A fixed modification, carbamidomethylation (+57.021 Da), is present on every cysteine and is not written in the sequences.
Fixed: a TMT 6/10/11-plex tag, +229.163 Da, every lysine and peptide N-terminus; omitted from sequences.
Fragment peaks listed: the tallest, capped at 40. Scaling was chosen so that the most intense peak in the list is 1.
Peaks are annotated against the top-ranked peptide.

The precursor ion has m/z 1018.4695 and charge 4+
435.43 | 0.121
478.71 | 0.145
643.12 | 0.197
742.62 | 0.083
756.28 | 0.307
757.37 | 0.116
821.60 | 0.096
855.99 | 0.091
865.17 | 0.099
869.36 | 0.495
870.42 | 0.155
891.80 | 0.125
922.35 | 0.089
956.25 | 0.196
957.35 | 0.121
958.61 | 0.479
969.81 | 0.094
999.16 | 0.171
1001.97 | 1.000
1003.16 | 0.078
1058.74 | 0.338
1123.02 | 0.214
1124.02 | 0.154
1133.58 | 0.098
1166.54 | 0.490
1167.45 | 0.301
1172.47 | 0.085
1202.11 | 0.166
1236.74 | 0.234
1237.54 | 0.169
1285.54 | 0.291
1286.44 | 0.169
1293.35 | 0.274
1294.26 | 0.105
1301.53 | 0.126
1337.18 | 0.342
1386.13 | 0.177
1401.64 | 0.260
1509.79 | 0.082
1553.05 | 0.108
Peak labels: 478.71 is b7^2, 643.12 is b4, 756.28 is b5, 757.37 is b5 iso1, 869.36 is b6, 870.42 is b6 iso1, 922.35 is y7, 958.61 is y16^2, 1001.97 is y17^2, 1058.74 is y18^2, 1123.02 is y19^2, 1166.54 is y20^2, 1172.47 is b9, 1202.11 is y21^2, 1301.53 is b10, 1553.05 is y28-H3PO4^2
Peptide candidates: {"VEANLLSSEES[Phospho]LSASELSGEQLQEHGDHSCLSYR": "40%", "VEANLLSSEESLS[Phospho]ASELSGEQLQEHGDHSCLSYR": "30%", "VEANLLSS[Phospho]EESLSASELSGEQLQEHGDHSCLSYR": "10%"}
These differ only in where the modification sits.
Source protein: Acetyl-CoA carboxylase 2 (Acacb, E9Q4Z2); Species: Mus musculus

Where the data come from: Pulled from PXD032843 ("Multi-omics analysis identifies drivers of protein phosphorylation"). Sample source (organism): Mus musculus. Sample conditions: strain: Collaborative Cross strains (mixed in multiplex); material: liver; treatment: fasted 6 hours; extract: Fe-NTA phosphopeptide enrichment; multiplexed samples: male and female mice of 58 Collaborative Cross strains plus pooled reference. Enzymatic digestion was performed using trypsin. The fragmentation method was CID. MS2 resolution: low (0.5 m/z tolerance).